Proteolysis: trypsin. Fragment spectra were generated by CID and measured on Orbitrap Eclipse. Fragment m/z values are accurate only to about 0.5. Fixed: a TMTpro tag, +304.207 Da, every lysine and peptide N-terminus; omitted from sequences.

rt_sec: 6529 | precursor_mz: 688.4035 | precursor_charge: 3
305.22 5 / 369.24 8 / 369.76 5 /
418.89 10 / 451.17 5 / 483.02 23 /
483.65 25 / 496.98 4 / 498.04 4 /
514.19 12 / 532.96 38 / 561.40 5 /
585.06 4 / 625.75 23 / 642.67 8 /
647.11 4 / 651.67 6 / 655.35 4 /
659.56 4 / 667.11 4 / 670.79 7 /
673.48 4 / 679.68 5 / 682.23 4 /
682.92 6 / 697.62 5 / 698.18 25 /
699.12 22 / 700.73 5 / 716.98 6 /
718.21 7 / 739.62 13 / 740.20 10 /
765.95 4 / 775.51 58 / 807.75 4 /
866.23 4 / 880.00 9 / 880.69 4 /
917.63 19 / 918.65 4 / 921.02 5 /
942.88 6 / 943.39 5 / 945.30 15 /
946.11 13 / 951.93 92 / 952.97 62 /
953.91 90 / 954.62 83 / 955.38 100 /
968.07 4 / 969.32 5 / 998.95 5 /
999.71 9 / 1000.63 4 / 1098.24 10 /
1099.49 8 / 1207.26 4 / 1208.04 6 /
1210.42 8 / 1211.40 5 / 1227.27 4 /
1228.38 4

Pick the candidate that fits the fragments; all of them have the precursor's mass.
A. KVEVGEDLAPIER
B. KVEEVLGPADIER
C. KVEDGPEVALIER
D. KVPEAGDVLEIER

A, i.e. KVEVGEDLAPIER. The counts of b and y ions that match are 18 for A, 10 for B, 9 for C and 6 for D.

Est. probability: 0.99
Peaks accounted for: y4 514.19; y5 585.06; y6 698.18; y10 1098.24; b1++ 369.24; b2++ 418.89; b3++ 483.65; b4++ 532.96; b5++ 561.40; b6++ 625.75; b8++ 739.62; b9++ 775.51; b12++ 945.30